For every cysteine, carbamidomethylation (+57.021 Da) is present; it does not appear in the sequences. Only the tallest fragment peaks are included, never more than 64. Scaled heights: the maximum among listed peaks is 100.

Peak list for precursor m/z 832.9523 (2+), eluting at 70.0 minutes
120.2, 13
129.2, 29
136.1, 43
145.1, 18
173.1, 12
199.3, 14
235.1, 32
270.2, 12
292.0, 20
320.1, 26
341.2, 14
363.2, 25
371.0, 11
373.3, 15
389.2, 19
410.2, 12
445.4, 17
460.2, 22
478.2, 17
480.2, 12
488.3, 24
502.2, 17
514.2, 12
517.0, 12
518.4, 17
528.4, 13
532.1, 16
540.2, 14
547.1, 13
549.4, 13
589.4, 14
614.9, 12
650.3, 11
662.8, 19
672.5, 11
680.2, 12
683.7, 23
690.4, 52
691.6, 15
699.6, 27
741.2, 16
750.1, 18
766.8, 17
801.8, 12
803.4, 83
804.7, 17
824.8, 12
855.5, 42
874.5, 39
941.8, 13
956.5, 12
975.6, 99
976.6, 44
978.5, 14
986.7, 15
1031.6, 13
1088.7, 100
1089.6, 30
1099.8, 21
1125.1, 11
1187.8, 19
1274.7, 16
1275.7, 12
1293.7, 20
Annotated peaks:
Imm-Y 136.1
a2 235.1
a3 292.0
b3 320.1
a4 363.2
b4-H2O or y3-NH3 373.3
b5-H2O 460.2
b5 478.2
y9^2 488.3
y4 518.4
a6 549.4
y5 589.4
b7-H2O or y6-H2O 672.5
y6 or b7 690.4
y7 803.4
y8 874.5
y9 975.6
y9 13C 976.6
y10 1088.7
y10 13C 1089.6
y11 1187.8
y12 1274.7
Leading candidate: VYGASVITALTAQNTR (0.99)
Formula: C72H121N21O24
Error: +0.4 ppm
Cleavages seen: 9 of 15
Source protein: hydroxymethylpyrimidine kinase (thiD, A0A2N9AJC6)

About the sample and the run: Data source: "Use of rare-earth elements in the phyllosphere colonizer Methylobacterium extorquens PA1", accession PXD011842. Taxonomy: Methylorubrum extorquens PA1. Conditions of this sample: strain: PA1; material: bacterial cells. Peptides were generated by digestion with trypsin. Data were collected with HCD fragmentation on Orbitrap Fusion. Fragments were measured at unit resolution, so match them within 0.5 m/z.